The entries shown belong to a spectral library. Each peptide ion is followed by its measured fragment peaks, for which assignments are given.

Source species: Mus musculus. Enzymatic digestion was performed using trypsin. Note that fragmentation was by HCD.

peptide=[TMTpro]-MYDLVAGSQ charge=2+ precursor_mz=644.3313
- 144.076 (I=10)
- 145.061 (I=20) (internal GS)
- 147.076 (I=581) (y1)
- 170.045 (I=39)
- 171.076 (I=15)
- 171.113 (I=17) (internal VA)
- 181.061 (I=10)
- 188.103 (I=11)
- 198.087 (I=23)
- 199.071 (I=114)
- 216.098 (I=171) (y2-H2O)
- 217.082 (I=72) (y2-NH3)
- 234.108 (I=247) (y2)
- 255.109 (I=11)
- 256.093 (I=32)
- 273.119 (I=162) (y3-H2O)
- 279.098 (I=13) (internal YD)
- 291.130 (I=73) (y3)
- 305.214 (I=18) (whole tag)
- 327.130 (I=23)
- 344.156 (I=90) (y4-H2O)
- 357.677 (I=12)
- 362.167 (I=72) (y4)
- 408.260 (I=21) (a1)
- 414.218 (I=36)
- 436.255 (I=136) (b1)
- 463.753 (I=34)
- 571.324 (I=12) (a2)
- 599.318 (I=57) (b2)
- 713.341 (I=14)
- 714.345 (I=829) (b3)
- 799.434 (I=67) (a4)
- 826.427 (I=15)
- 827.428 (I=1000) (b4)
- 898.502 (I=89) (a5)
- 908.484 (I=14) (b5-H2O)
- 926.497 (I=541) (b5)
- 969.540 (I=11) (a6)
- 997.534 (I=269) (b6)
- 1054.556 (I=125) (b7)
- 1113.595 (I=23) (a8)
- 1123.576 (I=22) (b8-H2O)
- 1141.588 (I=46) (b8)
Assignment confidence: very high

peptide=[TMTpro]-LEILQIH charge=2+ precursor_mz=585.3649
- 120.081 (I=112)
- 136.076 (I=79)
- 145.076 (I=19)
- 156.077 (I=1000) (y1)
- 159.092 (I=25)
- 160.179 (I=12)
- 172.087 (I=50)
- 175.119 (I=11)
- 199.043 (I=10)
- 199.050 (I=127)
- 223.155 (I=12)
- 224.139 (I=11)
- 226.118 (I=12)
- 230.170 (I=23)
- 232.177 (I=11)
- 233.180 (I=16)
- 242.150 (I=42) (internal LQ)
- 244.145 (I=19)
- 251.150 (I=31) (y2-H2O)
- 269.161 (I=167) (y2)
- 305.214 (I=39) (whole tag)
- 330.716 (I=15)
- 355.235 (I=12) (internal ILQ)
- 379.209 (I=19) (y3-H2O)
- 380.193 (I=29) (y3-NH3)
- 387.259 (I=33)
- 388.289 (I=23)
- 390.304 (I=22) (a1)
- 397.219 (I=29) (y3)
- 404.284 (I=33)
- 418.299 (I=77) (b1)
- 436.255 (I=13)
- 451.320 (I=163)
- 452.285 (I=19)
- 459.756 (I=31)
- 494.299 (I=10)
- 503.349 (I=12)
- 510.303 (I=21) (y4)
- 522.358 (I=15)
- 531.383 (I=20)
- 546.360 (I=12)
- 547.341 (I=235) (b2)
- 550.390 (I=13)
- 562.351 (I=11)
- 564.405 (I=16)
- 565.297 (I=42)
- 566.348 (I=39)
- 576.360 (I=21) (precursor-H2O^2)
- 576.853 (I=24) (precursor-NH3^2)
- 580.363 (I=69)
- 581.327 (I=16)
- 618.380 (I=31)
- 623.386 (I=12) (y5)
- 632.393 (I=14)
- 632.431 (I=38) (a3)
- 660.376 (I=15)
- 660.426 (I=447) (b3)
- 678.384 (I=12)
- 679.432 (I=31)
- 695.369 (I=18)
- 743.424 (I=23)
- 745.516 (I=29) (a4)
- 747.424 (I=18)
- 749.418 (I=17)
- 764.447 (I=64)
- 766.404 (I=35)
- 767.406 (I=38)
- 773.510 (I=396) (b4)
- 790.537 (I=68)
- 792.516 (I=68)
- 818.408 (I=17)
- 854.514 (I=12)
- 864.446 (I=94)
- 873.573 (I=69) (a5)
- 901.568 (I=645) (b5)
- 901.649 (I=14)
- 913.475 (I=43)
- 965.479 (I=10)
- 970.661 (I=19)
- 986.656 (I=30) (a6)
- 997.622 (I=16) (b6-NH3)
- 1008.581 (I=25)
- 1009.423 (I=12)
- 1009.586 (I=35)
- 1011.515 (I=19)
- 1012.594 (I=18)
- 1014.654 (I=171) (b6)
- 1026.557 (I=35)
- 1131.602 (I=140)
Assignment confidence: very high

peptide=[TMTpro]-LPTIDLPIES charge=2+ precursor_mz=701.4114
- 183.149 (I=465) (internal LP-CO)
- 199.071 (I=45)
- 201.124 (I=12) (internal ID-CO)
- 211.144 (I=290) (internal LP)
- 217.082 (I=207) (y2-H2O)
- 229.118 (I=34) (internal ID)
- 232.141 (I=17)
- 235.093 (I=46) (y2)
- 243.134 (I=38) (internal IE)
- 285.701 (I=10)
- 305.215 (I=42) (whole tag)
- 312.192 (I=20) (internal PTI)
- 330.166 (I=12) (y3-H2O)
- 340.187 (I=215) (internal PIE)
- 342.242 (I=11)
- 348.177 (I=17) (y3)
- 356.240 (I=40)
- 365.245 (I=16)
- 390.303 (I=73) (a1)
- 409.208 (I=17)
- 413.753 (I=54)
- 417.295 (I=16)
- 418.298 (I=585) (b1)
- 422.759 (I=62)
- 427.219 (I=139) (y4-H2O)
- 445.230 (I=214) (y4)
- 453.271 (I=10) (internal LPIE)
- 479.301 (I=16)
- 527.827 (I=29)
- 540.303 (I=17) (y5-H2O)
- 558.313 (I=17) (y5)
- 588.404 (I=11) (a3)
- 598.389 (I=59) (b3-H2O)
- 616.399 (I=156) (b3)
- 711.473 (I=26) (b4-H2O)
- 729.483 (I=80) (b4)
- 826.499 (I=20) (b5-H2O)
- 843.509 (I=19)
- 844.509 (I=1000) (b5)
- 929.599 (I=65) (a6)
- 939.583 (I=13) (b6-H2O)
- 957.594 (I=653) (b6)
- 1054.646 (I=16) (b7)
- 1167.730 (I=31) (b8)
Assignment confidence: very high

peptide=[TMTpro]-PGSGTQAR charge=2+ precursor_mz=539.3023
- 139.065 (I=14)
- 157.108 (I=14) (y1-H2O)
- 158.092 (I=65) (y1-NH3)
- 175.119 (I=250) (y1)
- 212.103 (I=13)
- 229.130 (I=65) (y2-NH3)
- 230.170 (I=86)
- 232.177 (I=15)
- 233.179 (I=42)
- 246.156 (I=25) (y2)
- 305.214 (I=85) (whole tag)
- 334.688 (I=25)
- 339.176 (I=12)
- 340.162 (I=23)
- 343.693 (I=50)
- 352.207 (I=16)
- 352.699 (I=25)
- 357.188 (I=13) (y3-NH3)
- 374.215 (I=12) (y3)
- 387.197 (I=10)
- 407.722 (I=31)
- 416.729 (I=19)
- 452.249 (I=29)
- 459.289 (I=32) (b2)
- 513.271 (I=25)
- 516.800 (I=11)
- 517.290 (I=71)
- 518.324 (I=13) (a3)
- 524.298 (I=18)
- 530.297 (I=142) (precursor-H2O^2)
- 530.789 (I=22) (precursor-NH3^2)
- 532.282 (I=36) (y5)
- 546.322 (I=48) (b3)
- 603.342 (I=51) (b4)
- 619.315 (I=27) (y6)
- 676.337 (I=58) (y7)
- 676.388 (I=11)
- 686.378 (I=37) (b5-H2O)
- 704.389 (I=106) (b5)
- 748.374 (I=10)
- 756.363 (I=18)
- 766.381 (I=10)
- 773.390 (I=196)
- 804.455 (I=24) (a6)
- 814.436 (I=31) (b6-H2O)
- 830.411 (I=12)
- 832.448 (I=148) (b6)
- 844.427 (I=17)
- 845.423 (I=87)
- 848.434 (I=140)
- 873.434 (I=11)
- 875.491 (I=22) (a7)
- 878.453 (I=10)
- 898.443 (I=37)
- 899.437 (I=71)
- 902.450 (I=22)
- 903.492 (I=130) (b7)
- 904.458 (I=44)
- 905.453 (I=59)
- 915.464 (I=325)
- 916.461 (I=972)
- 917.460 (I=1000)
- 920.390 (I=12)
- 920.471 (I=438)
- 921.476 (I=568)
- 922.479 (I=744)
- 943.462 (I=19)
- 944.455 (I=32)
- 945.458 (I=45)
- 946.458 (I=54)
- 950.473 (I=36)
Assignment confidence: very high

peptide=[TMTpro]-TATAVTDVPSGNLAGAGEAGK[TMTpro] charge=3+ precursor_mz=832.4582
- 157.097 (I=28) (internal PS-CO)
- 159.077 (I=16)
- 167.081 (I=18) (internal PS-H2O)
- 172.072 (I=16) (internal GN)
- 185.092 (I=50) (internal PS)
- 200.139 (I=16)
- 217.082 (I=16) (internal TD)
- 224.103 (I=25) (internal PSG-H2O)
- 230.170 (I=35)
- 232.176 (I=18)
- 242.113 (I=18) (internal PSG)
- 258.108 (I=25) (internal AGE)
- 305.215 (I=45) (whole tag)
- 316.191 (I=31)
- 325.196 (I=17)
- 328.162 (I=60)
- 338.146 (I=19)
- 339.130 (I=20)
- 356.156 (I=207) (internal PSGN)
- 368.156 (I=23)
- 374.731 (I=80)
- 386.167 (I=25)
- 388.287 (I=17)
- 406.262 (I=40) (b1)
- 416.249 (I=65)
- 424.217 (I=21)
- 425.255 (I=23)
- 437.219 (I=14)
- 441.245 (I=54)
- 451.229 (I=16)
- 451.320 (I=125) (y1)
- 452.213 (I=63)
- 469.241 (I=157) (internal PSGNL)
- 473.763 (I=18) (y8-H2O^2)
- 477.299 (I=66) (b2)
- 495.255 (I=48)
- 507.340 (I=21)
- 508.342 (I=497) (y2)
- 512.281 (I=31)
- 523.252 (I=43)
- 532.302 (I=36)
- 540.278 (I=139) (internal PSGNLA)
- 560.279 (I=16)
- 560.336 (I=35) (b3-H2O)
- 578.346 (I=116) (b3)
- 579.341 (I=16)
- 579.379 (I=357) (y3)
- 580.272 (I=48)
- 580.416 (I=15)
- 580.826 (I=15)
- 594.298 (I=15)
- 597.298 (I=62)
- 623.315 (I=15)
- 631.374 (I=35) (b4-H2O)
- 639.323 (I=21)
- 640.340 (I=31)
- 649.384 (I=339) (b4)
- 651.311 (I=40)
- 668.334 (I=56)
- 690.407 (I=15) (y4-H2O)
- 707.884 (I=30) (y13-H2O^2)
- 708.422 (I=130) (y4)
- 716.889 (I=136) (y13^2)
- 747.461 (I=56)
- 748.453 (I=306) (b5)
- 757.414 (I=28) (y14-H2O^2)
- 764.441 (I=19)
- 765.443 (I=452) (y5)
- 766.420 (I=90) (y14^2)
- 766.920 (I=119) (y14^2 iso1)
- 793.926 (I=18)
- 821.435 (I=15)
- 836.480 (I=120) (y6)
- 839.402 (I=17)
- 849.502 (I=94) (b6)
- 851.439 (I=14)
- 854.399 (I=32)
- 867.524 (I=14)
- 893.501 (I=402) (y7)
- 907.421 (I=16)
- 925.435 (I=19)
- 940.451 (I=29)
- 946.518 (I=56) (b7-H2O)
- 963.531 (I=19)
- 964.530 (I=987) (b7)
- 1035.605 (I=81) (a8)
- 1045.588 (I=37) (b8-H2O)
- 1062.592 (I=26)
- 1063.595 (I=1000) (b8)
- 1064.697 (I=18)
- 1077.620 (I=31) (y9)
- 1082.527 (I=24)
- 1094.521 (I=15)
- 1248.685 (I=28) (y11)
- 1336.722 (I=21)
- 1415.757 (I=33) (y13-NH3)
- 1418.748 (I=25) (b12)
- 1432.774 (I=129) (y13)
- 1531.835 (I=29) (b13)
- 1602.875 (I=18) (b14)
Assignment confidence: very high